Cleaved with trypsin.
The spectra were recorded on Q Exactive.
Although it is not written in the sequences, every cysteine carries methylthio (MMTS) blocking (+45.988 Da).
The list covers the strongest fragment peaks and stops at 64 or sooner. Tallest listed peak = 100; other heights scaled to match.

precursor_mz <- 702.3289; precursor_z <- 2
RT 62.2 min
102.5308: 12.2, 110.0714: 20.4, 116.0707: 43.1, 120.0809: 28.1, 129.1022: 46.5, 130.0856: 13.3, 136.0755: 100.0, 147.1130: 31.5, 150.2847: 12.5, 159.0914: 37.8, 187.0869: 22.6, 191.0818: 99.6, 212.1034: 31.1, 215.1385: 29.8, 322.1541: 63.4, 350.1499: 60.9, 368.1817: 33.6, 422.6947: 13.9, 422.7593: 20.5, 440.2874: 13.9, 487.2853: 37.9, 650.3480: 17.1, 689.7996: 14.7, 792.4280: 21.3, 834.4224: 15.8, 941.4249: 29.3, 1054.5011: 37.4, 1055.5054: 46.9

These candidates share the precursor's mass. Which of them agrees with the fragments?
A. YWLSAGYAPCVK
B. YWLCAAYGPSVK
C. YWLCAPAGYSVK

B, sequence YWLCAAYGPSVK. b and y ions matched to peaks: 4 for A, 7 for B and 5 for C.

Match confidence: 99%
Ion assignments: 147.1130 is y1 | 487.2853 is y5 | 650.3480 is y6 | 792.4280 is y8 | 941.4249 is y9 | 1054.5011 is y10 | 350.1499 is b2 | 129.1022 is y1-18 | 130.0856 is y1-17 | 322.1541 is a2 | 136.0755 is immonium Y | 159.0914 is immonium W | 1055.5054 is y10 M+1